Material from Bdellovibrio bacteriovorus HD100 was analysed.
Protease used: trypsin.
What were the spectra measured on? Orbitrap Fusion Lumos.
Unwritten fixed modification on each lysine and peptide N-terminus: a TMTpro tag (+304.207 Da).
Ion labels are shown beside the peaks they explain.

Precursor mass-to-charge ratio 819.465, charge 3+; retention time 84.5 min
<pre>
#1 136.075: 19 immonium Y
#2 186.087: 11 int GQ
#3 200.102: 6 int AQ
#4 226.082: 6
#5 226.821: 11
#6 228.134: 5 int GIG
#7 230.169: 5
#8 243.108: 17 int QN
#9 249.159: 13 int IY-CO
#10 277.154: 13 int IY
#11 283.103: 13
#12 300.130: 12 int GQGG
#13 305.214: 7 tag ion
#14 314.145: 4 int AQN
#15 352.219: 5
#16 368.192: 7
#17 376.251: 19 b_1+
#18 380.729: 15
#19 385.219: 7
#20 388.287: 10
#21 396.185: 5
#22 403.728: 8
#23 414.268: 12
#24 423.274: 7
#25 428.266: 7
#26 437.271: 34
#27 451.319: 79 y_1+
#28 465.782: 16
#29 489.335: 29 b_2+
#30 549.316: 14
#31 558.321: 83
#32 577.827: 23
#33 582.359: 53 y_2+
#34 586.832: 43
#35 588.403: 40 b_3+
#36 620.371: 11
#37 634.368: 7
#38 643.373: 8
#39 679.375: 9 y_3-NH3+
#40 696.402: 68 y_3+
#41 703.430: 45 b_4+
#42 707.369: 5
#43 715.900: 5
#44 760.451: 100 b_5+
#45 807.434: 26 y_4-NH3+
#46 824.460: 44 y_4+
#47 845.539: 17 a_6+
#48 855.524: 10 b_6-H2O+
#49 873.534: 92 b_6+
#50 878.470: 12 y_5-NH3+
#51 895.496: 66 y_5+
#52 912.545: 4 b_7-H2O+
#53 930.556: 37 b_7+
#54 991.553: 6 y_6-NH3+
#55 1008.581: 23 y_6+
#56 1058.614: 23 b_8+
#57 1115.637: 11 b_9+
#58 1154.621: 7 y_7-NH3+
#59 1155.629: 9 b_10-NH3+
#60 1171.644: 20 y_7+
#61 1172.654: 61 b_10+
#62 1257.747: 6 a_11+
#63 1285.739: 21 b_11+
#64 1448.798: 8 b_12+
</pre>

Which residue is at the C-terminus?
It is lysine (K).

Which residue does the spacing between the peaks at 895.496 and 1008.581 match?
For a gap of 113.085, the match is leucine or isoleucine (L/I), with residue mass 113.084.

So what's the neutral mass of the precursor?
2455.373 Da, found by subtracting 1.00728 from the m/z and multiplying the difference by 3.

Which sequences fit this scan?
ALVDGIGQGGIYLAQNMK
Reliability: confident, 99%
Also possible: none in contention

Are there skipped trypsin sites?
No site was missed.

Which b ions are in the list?
b1, b2, b3, b4, b5, b6, b7, b8, b9, b10, b11 and b12.

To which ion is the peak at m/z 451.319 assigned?
m/z 451.319 is assigned as y_1+, that is, the last residue (K), charge 1+.